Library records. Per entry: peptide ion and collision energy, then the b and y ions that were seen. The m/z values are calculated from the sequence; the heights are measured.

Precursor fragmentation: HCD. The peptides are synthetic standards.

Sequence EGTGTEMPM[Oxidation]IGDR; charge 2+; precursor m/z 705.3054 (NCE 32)
• 175.119	229 "y1"
• 187.071	76 "b2"
• 288.119	90 "b3"
• 290.146	20 "y2"
• 345.140	45 "b4"
• 347.167	204 "y3"
• 352.673	68 "y6++"
• 418.194	72 "y7++"
• 460.251	68 "y4"
• 533.239	44 "y9++"
• 561.750	13 "y10++"
• 607.287	64 "y5"
• 612.273	44 "y11++"
• 640.784	8 "y12++"
• 704.340	999 "y6"
• 706.271	49 "b7"
• 803.324	6 "b8"
• 835.380	264 "y7"
• 964.423	168 "y8"
• 1063.443	15 "b10"
• 1065.470	100 "y9"
• 1122.492	83 "y10"
• 1280.561	11 "y12"

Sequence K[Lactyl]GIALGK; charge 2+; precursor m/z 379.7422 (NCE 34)
• 147.113	637 "y1"
• 204.134	21 "y2"
• 258.145	999 "b2"
• 317.218	39 "y3"
• 388.255	463 "y4"
• 501.340	78 "y5"
• 558.361	423 "y6"

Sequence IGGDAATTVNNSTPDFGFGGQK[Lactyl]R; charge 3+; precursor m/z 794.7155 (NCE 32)
• 171.113	170 "b2"
• 175.119	263 "y1"
• 228.134	43 "b3"
• 280.661	3 "y4++"
• 309.172	37 "y5++"
• 343.161	104 "b4"
• 375.235	88 "y2"
• 382.706	47 "y6++"
• 411.217	36 "y7++"
• 414.198	52 "b5"
• 484.751	18 "y8++"
• 485.235	105 "b6"
• 503.294	44 "y3"
• 542.265	101 "y9++"
• 560.315	221 "y4"
• 586.283	42 "b7"
• 590.791	564 "y10++"
• 617.337	723 "y5"
• 641.315	43 "y11++"
• 687.331	63 "b8"
• 764.405	254 "y6"
• 786.399	83 "b9"
• 798.874	8 "y14++"
• 821.426	728 "y7"
• 900.442	118 "b10"
• 949.456	31 "y17++"
• 968.495	537 "y8"
• 1014.485	40 "b11"
• 1020.493	9 "y19++"
• 1083.522	297 "y9"
• 1104.514	7 "b22++"
• 1180.575	999 "y10"
• 1202.565	27 "b13"
• 1281.622	81 "y11"
• 1368.654	33 "y12"
• 1414.645	11 "b15"
• 1561.713	5 "b16"

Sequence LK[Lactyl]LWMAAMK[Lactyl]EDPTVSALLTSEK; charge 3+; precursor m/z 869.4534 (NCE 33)
• 147.113	136 "y1"
• 276.155	71 "y2"
• 314.207	532 "b2"
• 363.187	198 "y3"
• 424.740	32 "y8++"
• 427.292	346 "b3"
• 464.235	372 "y4"
• 474.274	22 "y9++"
• 573.324	174 "y11++"
• 577.319	314 "y5"
• 613.371	144 "b4"
• 690.403	213 "y6"
• 744.411	158 "b5"
• 761.440	231 "y7"
• 815.448	227 "b6"
• 848.472	762 "y8"
• 886.486	438 "b7"
• 896.456	30 "y16++"
• 947.541	326 "y9"
• 1017.526	242 "b8"
• 1048.589	238 "y10"
• 1145.641	999 "y11"
• 1217.642	44 "b9"
• 1260.668	404 "y12"
• 1346.685	27 "b10"
• 1389.711	327 "y13"
• 1461.712	19 "b11"
• 1589.827	47 "y14"

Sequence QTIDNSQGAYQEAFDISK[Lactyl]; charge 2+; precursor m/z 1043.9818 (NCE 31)
• 230.114	373 "b2"
• 343.198	154 "b3"
• 458.225	103 "b4"
• 534.277	49 "y4"
• 572.267	80 "b5"
• 659.299	15 "b6"
• 752.383	53 "y6"
• 787.358	72 "b7"
• 844.380	62 "b8"
• 881.425	181 "y7"
• 915.417	77 "b9"
• 929.429	48 "y16++"
• 1009.484	476 "y8"
• 1172.547	449 "y9"
• 1206.539	59 "b11"
• 1243.584	71 "y10"
• 1300.606	999 "y11"
• 1335.581	132 "b12"
• 1428.664	156 "y12"
• 1515.696	159 "y13"
• 1629.739	53 "y14"
• 1744.766	203 "y15"
• 1857.850	56 "y16"

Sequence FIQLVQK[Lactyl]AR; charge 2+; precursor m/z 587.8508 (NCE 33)
• 175.119	422 "y1"
• 246.156	126 "y2"
• 261.160	194 "b2"
• 287.669	35 "y4++"
• 337.203	33 "y5++"
• 389.218	384 "b3"
• 446.272	201 "y3"
• 502.302	67 "b4"
• 574.331	582 "y4"
• 673.399	735 "y5"
• 786.483	748 "y6"
• 914.542	999 "y7"
• 1027.626	29 "y8"

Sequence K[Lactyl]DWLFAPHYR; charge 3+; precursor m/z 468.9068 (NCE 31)
• 175.119	249 "y1"
• 238.124	158 "y3++"
• 286.651	701 "y4++"
• 308.160	60 "b4++"
• 316.150	330 "b2"
• 322.169	91 "y5++"
• 338.182	140 "y2"
• 395.703	81 "y6++"
• 417.213	3 "b6++"
• 452.245	95 "y7++"
• 475.241	336 "y3"
• 502.230	307 "b3"
• 534.269	28 "b8++"
• 545.285	80 "y8++"
• 572.294	999 "y4"
• 602.799	15 "y9++"
• 615.314	152 "b4"
• 643.331	400 "y5"
• 762.382	69 "b5"
• 790.399	552 "y6"
• 833.419	14 "b6"
• 903.484	175 "y7"

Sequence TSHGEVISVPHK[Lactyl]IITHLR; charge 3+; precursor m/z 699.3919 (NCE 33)
• 175.119	242 "y1"
• 189.087	23 "b2"
• 288.203	96 "y2"
• 326.146	182 "b3"
• 383.167	62 "b4"
• 425.262	58 "y3"
• 476.801	53 "y7++"
• 512.210	190 "b5"
• 526.310	254 "y4"
• 545.330	270 "y8++"
• 572.791	30 "b11++"
• 593.856	999 "y9++"
• 611.278	187 "b6"
• 639.394	344 "y5"
• 643.391	49 "y10++"
• 672.849	66 "b12++"
• 686.907	87 "y11++"
• 724.362	136 "b7"
• 743.449	105 "y12++"
• 752.478	667 "y6"
• 792.983	93 "y13++"
• 811.394	102 "b8"
• 857.504	62 "y14++"
• 886.015	288 "y15++"
• 910.463	111 "b9"
• 952.594	655 "y7"
• 1007.516	33 "b10"
• 1089.653	214 "y8"
• 1186.705	896 "y9"
• 1285.774	53 "y10"
• 1372.806	128 "y11"
• 1485.890	30 "y12"

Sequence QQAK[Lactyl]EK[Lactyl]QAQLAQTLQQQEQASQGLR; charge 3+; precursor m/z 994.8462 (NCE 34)
• 175.119	713 "y1"
• 257.124	429 "b2"
• 288.203	181 "y2"
• 328.162	537 "b3"
• 345.224	642 "y3"
• 429.222	169 "b6++"
• 473.283	350 "y4"
• 493.251	294 "b7++"
• 528.278	374 "b4"
• 528.770	304 "b8++"
• 560.315	911 "y5"
• 592.799	207 "b9++"
• 631.352	721 "y6"
• 649.341	233 "b10++"
• 657.320	357 "b5"
• 759.411	685 "y7"
• 857.436	341 "b6"
• 888.453	803 "y8"
• 985.495	203 "b7"
• 1016.512	947 "y9"
• 1056.532	240 "b8"
• 1144.571	999 "y10"
• 1184.591	211 "b9"
• 1272.629	991 "y11"
• 1297.675	196 "b10"
• 1368.712	218 "b11"
• 1385.713	536 "y12"
• 1404.710	127 "b24++"
• 1486.761	467 "y13"
• 1614.819	197 "y14"
• 1685.857	145 "y15"

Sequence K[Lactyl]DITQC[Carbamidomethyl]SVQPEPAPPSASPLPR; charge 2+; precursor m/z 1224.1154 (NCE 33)
• 175.119	110 "y1"
• 272.172	61 "y2"
• 316.150	125 "b2"
• 429.234	122 "b3"
• 482.309	34 "y4"
• 530.282	55 "b4"
• 569.341	96 "y5"
• 640.378	44 "y6"
• 658.341	79 "b5"
• 824.462	37 "y8"
• 921.515	582 "y9"
• 1089.605	503 "y11"
• 1137.060	52 "b21++"
• 1218.648	85 "y12"
• 1315.700	999 "y13"
• 1443.759	217 "y14"
• 1542.828	68 "y15"
• 1629.859	145 "y16"

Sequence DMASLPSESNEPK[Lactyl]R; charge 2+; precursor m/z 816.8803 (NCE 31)
• 175.119	97 "y1"
• 247.075	299 "b2"
• 318.112	168 "b3"
• 375.235	24 "y2"
• 405.144	117 "b4"
• 472.288	108 "y3"
• 518.228	14 "b5"
• 558.270	193 "y9++"
• 601.330	52 "y4"
• 614.812	26 "y10++"
• 658.328	6 "y11++"
• 702.313	4 "b7"
• 715.373	11 "y5"
• 759.367	4 "y13++"
• 802.405	83 "y6"
• 831.355	28 "b8"
• 931.448	38 "y7"
• 1018.480	38 "y8"
• 1032.430	2 "b10"
• 1115.533	999 "y9"
• 1228.617	19 "y10"
• 1315.649	35 "y11"
• 1386.686	10 "y12"

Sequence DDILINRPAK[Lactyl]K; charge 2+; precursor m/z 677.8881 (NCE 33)
• 147.113	323 "y1"
• 231.061	264 "b2"
• 344.145	834 "b3"
• 347.229	145 "y2"
• 449.777	134 "y7++"
• 457.229	261 "b4"
• 506.319	254 "y8++"
• 515.319	194 "y4"
• 562.861	284 "y9++"
• 620.375	65 "y10++"
• 671.420	121 "y5"
• 684.356	28 "b6"
• 785.463	862 "y6"
• 840.457	99 "b7"
• 898.547	999 "y7"
• 1008.547	73 "b9"
• 1011.631	802 "y8"
• 1124.715	45 "y9"
• 1208.663	96 "b10"